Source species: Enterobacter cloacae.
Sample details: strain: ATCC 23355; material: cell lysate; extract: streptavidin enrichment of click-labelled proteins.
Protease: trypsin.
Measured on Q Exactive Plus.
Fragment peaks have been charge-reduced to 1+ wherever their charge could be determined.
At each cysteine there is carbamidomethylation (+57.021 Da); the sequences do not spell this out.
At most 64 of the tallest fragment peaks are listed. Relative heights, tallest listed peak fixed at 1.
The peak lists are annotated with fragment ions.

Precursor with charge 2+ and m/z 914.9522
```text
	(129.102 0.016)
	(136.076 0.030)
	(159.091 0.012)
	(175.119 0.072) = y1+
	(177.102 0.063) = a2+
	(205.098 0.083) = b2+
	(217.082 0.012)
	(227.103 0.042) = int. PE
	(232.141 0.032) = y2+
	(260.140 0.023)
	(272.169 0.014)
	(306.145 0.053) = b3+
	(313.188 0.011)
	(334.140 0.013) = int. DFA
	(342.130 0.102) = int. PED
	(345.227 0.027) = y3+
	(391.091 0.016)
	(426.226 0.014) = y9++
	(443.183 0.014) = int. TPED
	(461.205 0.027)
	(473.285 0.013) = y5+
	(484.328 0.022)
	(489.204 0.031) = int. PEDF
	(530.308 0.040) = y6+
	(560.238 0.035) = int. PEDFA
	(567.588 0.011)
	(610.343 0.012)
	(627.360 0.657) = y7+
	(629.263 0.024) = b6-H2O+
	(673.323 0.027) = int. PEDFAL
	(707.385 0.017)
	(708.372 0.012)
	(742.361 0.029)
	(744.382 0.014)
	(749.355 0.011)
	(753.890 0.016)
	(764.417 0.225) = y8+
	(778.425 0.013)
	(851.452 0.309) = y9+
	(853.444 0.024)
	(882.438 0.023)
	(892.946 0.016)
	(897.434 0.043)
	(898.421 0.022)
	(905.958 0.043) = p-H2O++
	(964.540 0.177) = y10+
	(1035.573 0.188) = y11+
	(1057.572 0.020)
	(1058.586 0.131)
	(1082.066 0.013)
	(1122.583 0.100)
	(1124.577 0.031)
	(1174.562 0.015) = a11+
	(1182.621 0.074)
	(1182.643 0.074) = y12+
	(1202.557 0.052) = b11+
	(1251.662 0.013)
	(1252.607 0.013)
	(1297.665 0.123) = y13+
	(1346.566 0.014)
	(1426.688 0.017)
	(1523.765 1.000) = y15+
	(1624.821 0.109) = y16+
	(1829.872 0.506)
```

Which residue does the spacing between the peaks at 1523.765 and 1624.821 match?
The two peaks differ by 101.056; this matches threonine (T), residue mass 101.048.

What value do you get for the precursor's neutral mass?
1827.890 Da = 2 × (m/z − 1.00728).

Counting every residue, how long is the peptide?
Residues: 18.

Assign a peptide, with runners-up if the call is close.
GFTPEDFALSHPGGALGR (confident, 99%)